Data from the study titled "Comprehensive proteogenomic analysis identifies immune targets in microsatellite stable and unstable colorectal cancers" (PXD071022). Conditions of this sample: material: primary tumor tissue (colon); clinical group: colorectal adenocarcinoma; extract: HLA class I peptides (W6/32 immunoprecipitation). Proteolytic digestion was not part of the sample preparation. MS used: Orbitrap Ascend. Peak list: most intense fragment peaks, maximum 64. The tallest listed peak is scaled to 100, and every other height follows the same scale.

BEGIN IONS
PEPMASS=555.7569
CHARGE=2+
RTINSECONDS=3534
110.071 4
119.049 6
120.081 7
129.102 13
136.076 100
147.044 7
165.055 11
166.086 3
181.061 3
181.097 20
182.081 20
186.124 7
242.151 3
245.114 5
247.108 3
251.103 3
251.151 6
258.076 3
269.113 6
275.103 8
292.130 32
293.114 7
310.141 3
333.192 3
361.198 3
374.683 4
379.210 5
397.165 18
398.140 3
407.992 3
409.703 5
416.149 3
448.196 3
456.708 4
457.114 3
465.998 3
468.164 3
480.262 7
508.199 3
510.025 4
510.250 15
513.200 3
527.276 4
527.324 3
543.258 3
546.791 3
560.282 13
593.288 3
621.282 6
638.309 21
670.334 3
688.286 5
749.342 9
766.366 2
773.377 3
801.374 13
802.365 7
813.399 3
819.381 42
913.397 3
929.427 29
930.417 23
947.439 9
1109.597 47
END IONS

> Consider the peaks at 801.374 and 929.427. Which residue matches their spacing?
Peak-to-peak difference 128.053; matches glutamine (Q), residue mass 128.059.

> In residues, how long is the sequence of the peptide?
The peptide has 8 residues.

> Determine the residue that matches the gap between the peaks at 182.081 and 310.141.
The gap amounts to 128.060; the matching residue is glutamine (Q) at residue mass 128.059.

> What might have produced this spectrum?
#1 YQMQHLQY (near certain)

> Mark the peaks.
182.081: y1; 310.141: y2; 560.282: y4; 819.381: y6; 947.439: y7; 292.130: b2; 688.286: b5; 801.374: b6; 929.427: b7; 293.114: y2-NH3; 543.258: y4-NH3; 930.417: y7-NH3; 275.103: b2-NH3; 456.708: b7-NH3++; 773.377: a6; 242.151: internal LQ; 251.151: internal HL; 379.210: internal QHL; 397.165: internal MQH; 510.250: internal MQHL; 110.071: Imm-H; 136.076: Imm-Y

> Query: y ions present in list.
y1, y2, y4, y6 and y7.

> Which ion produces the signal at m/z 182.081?
mz=182.081; ion=y1; description=the last residue (Y), charge 1+

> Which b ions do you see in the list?
b2, b5, b6 and b7.